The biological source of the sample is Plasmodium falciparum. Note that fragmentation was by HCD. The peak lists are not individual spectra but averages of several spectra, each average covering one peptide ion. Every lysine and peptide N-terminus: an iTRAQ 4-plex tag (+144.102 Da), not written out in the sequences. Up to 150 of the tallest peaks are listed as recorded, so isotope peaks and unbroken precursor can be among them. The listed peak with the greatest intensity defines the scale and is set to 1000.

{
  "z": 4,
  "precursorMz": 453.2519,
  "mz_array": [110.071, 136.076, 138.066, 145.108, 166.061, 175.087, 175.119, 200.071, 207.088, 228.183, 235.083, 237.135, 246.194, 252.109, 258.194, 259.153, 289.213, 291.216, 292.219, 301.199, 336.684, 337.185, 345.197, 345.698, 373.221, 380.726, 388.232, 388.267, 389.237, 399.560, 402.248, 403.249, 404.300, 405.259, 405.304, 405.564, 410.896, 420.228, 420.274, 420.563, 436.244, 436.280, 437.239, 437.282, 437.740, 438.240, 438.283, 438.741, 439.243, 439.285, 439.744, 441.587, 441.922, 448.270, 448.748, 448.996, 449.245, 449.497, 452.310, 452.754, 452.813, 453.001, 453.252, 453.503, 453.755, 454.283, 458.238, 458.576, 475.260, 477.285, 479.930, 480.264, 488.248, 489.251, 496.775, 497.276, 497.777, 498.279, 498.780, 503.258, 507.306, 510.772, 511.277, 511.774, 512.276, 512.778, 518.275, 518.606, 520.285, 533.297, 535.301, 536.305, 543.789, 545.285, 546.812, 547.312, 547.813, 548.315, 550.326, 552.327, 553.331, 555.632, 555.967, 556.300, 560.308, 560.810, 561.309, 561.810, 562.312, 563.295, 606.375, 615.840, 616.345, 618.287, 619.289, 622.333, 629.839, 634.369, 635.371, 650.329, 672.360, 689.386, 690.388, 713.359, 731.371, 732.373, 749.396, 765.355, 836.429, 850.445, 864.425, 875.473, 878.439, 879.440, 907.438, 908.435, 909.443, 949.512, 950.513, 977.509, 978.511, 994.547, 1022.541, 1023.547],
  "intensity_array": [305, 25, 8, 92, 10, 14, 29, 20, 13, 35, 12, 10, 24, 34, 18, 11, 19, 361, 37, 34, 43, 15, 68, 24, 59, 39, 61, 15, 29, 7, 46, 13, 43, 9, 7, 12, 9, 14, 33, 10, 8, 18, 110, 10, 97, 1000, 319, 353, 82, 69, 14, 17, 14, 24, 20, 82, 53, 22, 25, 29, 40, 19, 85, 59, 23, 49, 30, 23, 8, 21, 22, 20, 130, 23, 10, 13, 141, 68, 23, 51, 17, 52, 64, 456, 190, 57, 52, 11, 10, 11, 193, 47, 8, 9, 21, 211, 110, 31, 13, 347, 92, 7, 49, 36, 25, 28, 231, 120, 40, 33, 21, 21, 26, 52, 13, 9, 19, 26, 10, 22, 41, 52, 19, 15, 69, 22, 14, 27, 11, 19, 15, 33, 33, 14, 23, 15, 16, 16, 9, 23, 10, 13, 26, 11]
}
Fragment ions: y(1) +K = 291.216, y(2) +F = 438.283, y(3) +N = 552.327, y(4) +H = 689.386, y(4)++ = 345.197, y(8)+++ = 441.587, y(9)+++ +D = 479.930, y(10)+++ +D = 518.275, b(1) +I = 258.194, b(2) +D = 373.221, b(3) +D = 488.248, b(4)++ +K = 380.726, b(5) +D = 875.473, b(5)++ = 438.240, b(6) +F = 1022.541, b(6)++ = 511.774, b(7)++ +V = 561.309, b(8)++ +H = 629.839, b(8)+++ = 420.228, b(9)+++ +N = 458.238, y(2)-H2O = 420.274, y(3)-NH3 = 535.301, y(4)-NH3 = 672.360, y(4)-NH3++ = 336.684, b(6)-NH3++ = 503.258, a(6) = 994.547, precursor-H2O++++ = 448.748, precursor-NH3++++ = 448.996, precursor++++ = 453.252, int VH = 237.135, int HN = 252.109, int DK = 388.232, int DDKD = 618.287, int KDFV = 634.369, int DKDF = 650.329, imm(H) = 110.071, intact tag = 145.108, y(1) isotope = 292.219, y(4)-NH3++ isotope = 337.185, y(4)++ isotope = 345.698, int DK isotope = 389.237, b(8)+++ isotope = 420.563, b(5)++ isotope = 438.741, b(5)++ 2nd isotope = 439.243, y(2) isotope = 439.285, b(5)++ 3rd isotope = 439.744, y(8)+++ isotope = 441.922, precursor-NH3++++ isotope = 449.245, precursor-NH3++++ 2nd isotope = 449.497, precursor++++ isotope = 453.503, precursor++++ 2nd isotope = 453.755, b(9)+++ isotope = 458.576, y(9)+++ isotope = 480.264, b(3) isotope = 489.251, b(6)++ isotope = 512.276, b(6)++ 2nd isotope = 512.778, y(10)+++ isotope = 518.606, y(3)-NH3 isotope = 536.305, y(3) isotope = 553.331, b(7)++ isotope = 561.810, b(7)++ 2nd isotope = 562.312, int DDKD isotope = 619.289, int KDFV isotope = 635.371, y(4) isotope = 690.388, b(6) isotope = 1023.547
First choice: IDDKDFVHNFK
Estimated confidence: high
Runners-up: none found
Modifications: only the fixed ones; Residues whose order the peaks leave open: none